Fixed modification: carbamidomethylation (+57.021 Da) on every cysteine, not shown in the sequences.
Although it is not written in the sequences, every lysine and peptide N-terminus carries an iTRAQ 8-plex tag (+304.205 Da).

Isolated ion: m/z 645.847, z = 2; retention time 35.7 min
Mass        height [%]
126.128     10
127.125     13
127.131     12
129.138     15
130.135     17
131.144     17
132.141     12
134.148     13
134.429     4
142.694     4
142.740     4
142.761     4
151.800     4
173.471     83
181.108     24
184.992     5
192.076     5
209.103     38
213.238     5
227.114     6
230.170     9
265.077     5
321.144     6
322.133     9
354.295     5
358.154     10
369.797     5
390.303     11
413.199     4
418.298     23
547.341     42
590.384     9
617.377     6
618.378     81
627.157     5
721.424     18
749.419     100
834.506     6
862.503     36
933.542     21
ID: LEAMLAHAM
How sure: almost certain, 99%
Runners-up: -
Modifications: only the fixed ones
Intensity explained: 59%
Observed mass: 1289.679 Da
Order taken from the database: H7-M9
Annotation: [(358.154, "y3"), (418.298, "b1"), (547.341, "b2"), (618.378, "b3"), (749.419, "b4"), (862.503, "b5"), (933.542, "b6"), (390.303, "a1"), (590.384, "a3"), (721.424, "a4"), (834.506, "a5"), (181.108, "AH-CO internal"), (209.103, "AH internal")]

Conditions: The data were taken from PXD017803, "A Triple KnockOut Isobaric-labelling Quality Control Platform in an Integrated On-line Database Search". Taxon: Saccharomyces cerevisiae. Peptides were generated by digestion with trypsin. Note that fragmentation was by HCD.